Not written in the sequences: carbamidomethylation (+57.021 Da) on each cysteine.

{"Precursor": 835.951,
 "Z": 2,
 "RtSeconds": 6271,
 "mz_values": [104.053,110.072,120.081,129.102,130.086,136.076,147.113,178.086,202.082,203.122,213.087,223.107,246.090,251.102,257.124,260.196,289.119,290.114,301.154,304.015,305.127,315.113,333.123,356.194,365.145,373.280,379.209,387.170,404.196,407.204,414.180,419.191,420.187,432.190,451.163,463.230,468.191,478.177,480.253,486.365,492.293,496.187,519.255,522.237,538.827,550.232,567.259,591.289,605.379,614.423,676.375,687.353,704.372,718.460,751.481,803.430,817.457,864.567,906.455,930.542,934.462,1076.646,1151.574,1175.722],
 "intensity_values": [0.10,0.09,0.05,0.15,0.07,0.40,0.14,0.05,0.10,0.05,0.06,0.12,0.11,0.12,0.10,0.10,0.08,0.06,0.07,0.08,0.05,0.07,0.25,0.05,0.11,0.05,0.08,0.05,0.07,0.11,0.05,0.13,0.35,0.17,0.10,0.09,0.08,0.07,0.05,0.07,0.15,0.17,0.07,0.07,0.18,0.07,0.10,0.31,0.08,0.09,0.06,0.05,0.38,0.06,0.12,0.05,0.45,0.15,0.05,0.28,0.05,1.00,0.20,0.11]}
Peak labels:
- 147.113: y1 +K
- 260.196: y2 +I
- 373.280: y3 +L
- 486.365: y4 +I
- 614.423: y5 +Q
- 751.481: y6 +H
- 864.567: y7 +L
- 1076.646: y9 +PD
- 538.827: y9++
- 1175.722: y10 +V
- 251.102: b2 +YS
- 365.145: b4 +GG
- 496.187: b5 +M
- 129.102: y1-H2O
- 130.086: y1-NH3
- 290.114: b3-H2O
- 478.177: b5-H2O
- 223.107: a2
- 468.191: a5
- 202.082: internal-SGG
- 246.090: internal-GGM
- 333.123: internal-SGGM
- 379.209: internal-LHQ
- 463.230: internal-PDLH
- 492.293: internal-LHQI
- 591.289: internal-PDLHQ
- 704.372: internal-PDLHQI
- 104.053: Imm-M
- 110.072: Imm-H
- 136.076: Imm-Y
First choice: YSGGMVPDLHQILIK
Assignment confidence: secure
Modifications: none
Elemental formula: C76H123N19O21S
Calculated mass: 1669.8862 Da
Bonds covered: 11 of 14
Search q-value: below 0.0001
Protein: Fructose-1,6-bisphosphatase class 1 (fbp, A0ABN0BC79)
Residues: 190-204
Species: Helicobacter cinaedi

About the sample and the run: Material from Helicobacter cinaedi CCUG 18818 = ATCC BAA-847 was analysed. Conditions of this sample: strain: ATCC BAA-847. The protease used was trypsin. What were the spectra measured on? Q Exactive HF.